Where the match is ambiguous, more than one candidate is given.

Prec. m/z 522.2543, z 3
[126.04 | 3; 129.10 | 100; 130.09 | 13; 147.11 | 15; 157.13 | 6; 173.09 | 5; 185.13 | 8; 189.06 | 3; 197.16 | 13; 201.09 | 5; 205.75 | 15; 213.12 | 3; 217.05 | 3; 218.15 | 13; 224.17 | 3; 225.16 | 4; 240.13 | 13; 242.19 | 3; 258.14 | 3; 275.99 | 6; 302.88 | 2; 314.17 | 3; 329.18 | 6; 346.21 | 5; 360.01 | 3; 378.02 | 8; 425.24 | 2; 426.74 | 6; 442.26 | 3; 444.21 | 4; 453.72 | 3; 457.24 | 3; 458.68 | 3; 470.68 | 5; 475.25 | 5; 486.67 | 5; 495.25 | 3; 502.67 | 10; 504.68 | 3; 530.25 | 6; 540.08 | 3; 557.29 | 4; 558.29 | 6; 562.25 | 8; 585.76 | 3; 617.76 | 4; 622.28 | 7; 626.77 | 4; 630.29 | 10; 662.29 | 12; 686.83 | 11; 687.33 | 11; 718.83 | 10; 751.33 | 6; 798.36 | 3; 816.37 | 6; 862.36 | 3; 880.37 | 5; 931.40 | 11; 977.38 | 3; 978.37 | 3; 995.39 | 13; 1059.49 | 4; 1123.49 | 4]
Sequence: KLAEKDEEM[Oxidation]EQAK
Estimated confidence: 0.99
Mods: oxidation on M9 | Formula: C64H109N17O26S | Precursor error: -2.5 ppm | Share of listed intensity explained: 69% | Measured neutral mass: 1563.741 Da | Residues the ladder does not order: none
Peak identities: 129.10 y1-18, 130.09 y1-17, 147.11 y1, 213.12 b4-17^2+, 218.15 y2, 224.17 b2-18, 225.16 b2-17, 242.19 b2, 314.17 internal LAE, 329.18 y3-17, 346.21 y3, 425.24 b4-17, 442.26 b4, 444.21 internal AEKD, 457.24 y4-18, 475.25 y4, 530.25 y9-64^2+, 558.29 y5-64, 562.25 y9^2+, 617.76 y10-18^2+, 622.28 y5, 626.77 y10^2+, 630.29 y11-64^2+, 662.29 y11^2+, 686.83 y12-64^2+, 687.33 y6-64, 718.83 y12^2+, 751.33 y6, 816.37 y7-64, 862.36 y7-18, 880.37 y7, 931.40 y8-64, 977.38 y8-18, 978.37 y8-17, 995.39 y8, 1059.49 y9-64, 1123.49 y9

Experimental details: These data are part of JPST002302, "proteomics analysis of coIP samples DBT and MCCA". Taxonomy: Mus musculus. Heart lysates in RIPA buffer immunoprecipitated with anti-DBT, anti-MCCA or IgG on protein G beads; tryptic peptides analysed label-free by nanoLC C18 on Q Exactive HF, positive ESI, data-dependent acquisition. Sample details: treatment: anti-DBT antibody pull-down. Proteins were subjected to digestion with trypsin. Which fragmentation method? HCD.